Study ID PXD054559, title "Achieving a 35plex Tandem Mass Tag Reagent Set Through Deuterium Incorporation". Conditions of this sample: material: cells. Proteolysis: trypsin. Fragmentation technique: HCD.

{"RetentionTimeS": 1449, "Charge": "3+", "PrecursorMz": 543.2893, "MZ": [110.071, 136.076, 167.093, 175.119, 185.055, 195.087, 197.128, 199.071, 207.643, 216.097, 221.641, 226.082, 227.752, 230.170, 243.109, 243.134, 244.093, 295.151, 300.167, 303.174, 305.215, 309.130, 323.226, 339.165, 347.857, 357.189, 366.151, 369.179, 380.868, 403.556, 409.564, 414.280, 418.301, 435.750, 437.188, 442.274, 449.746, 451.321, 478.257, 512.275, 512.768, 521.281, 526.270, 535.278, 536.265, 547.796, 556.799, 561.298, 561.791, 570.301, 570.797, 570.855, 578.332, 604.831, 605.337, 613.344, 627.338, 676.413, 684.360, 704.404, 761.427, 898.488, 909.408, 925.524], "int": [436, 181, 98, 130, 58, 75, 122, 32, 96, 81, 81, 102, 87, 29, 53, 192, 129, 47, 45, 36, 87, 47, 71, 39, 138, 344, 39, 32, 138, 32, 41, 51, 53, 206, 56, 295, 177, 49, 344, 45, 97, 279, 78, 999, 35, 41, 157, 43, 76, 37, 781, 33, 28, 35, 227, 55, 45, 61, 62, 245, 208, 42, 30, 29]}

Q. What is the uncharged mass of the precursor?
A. 1626.846 Da, from (m/z − 1.00728) × 3.

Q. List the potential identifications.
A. {"(+304.21)-HYVGHGNAINEL": 0.99}

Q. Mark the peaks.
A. 535.28: b7 2+, 570.80: b8 2+, 110.07: immonium H, 478.26: b6 2+, 442.27: b1, 704.40: b3, 605.34: b2, 761.43: b4, 243.13: y2-H2O, 136.08: immonium Y, 449.75: b5 2+, 244.09: internal NE, 226.08: internal NE-H2O, 167.09: internal GH-CO, 305.22: intact tag, 221.64: b1 2+, 216.10: internal NE-CO, 526.27: b7-H2O 2+, 561.79: b8-H2O 2+, 195.09: internal GH, 684.36: b10 2+, 676.41: a3, 243.11: internal GNA, 414.28: a1, 309.13: internal HGN, 627.34: b9 2+, 898.49: b5, 366.15: internal GHGN, 303.17: b2 2+

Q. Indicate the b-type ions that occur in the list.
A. b1, b2, b3, b4, b5, b6, b7, b8, b9 and b10.

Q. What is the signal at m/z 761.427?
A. Ion b4 is the peak at m/z 761.427: the first 4 residues (HYVG), charge 1+.

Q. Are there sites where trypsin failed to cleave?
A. Zero.

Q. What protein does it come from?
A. Polycomb protein EED (EED, O75530), residues 185 to 196.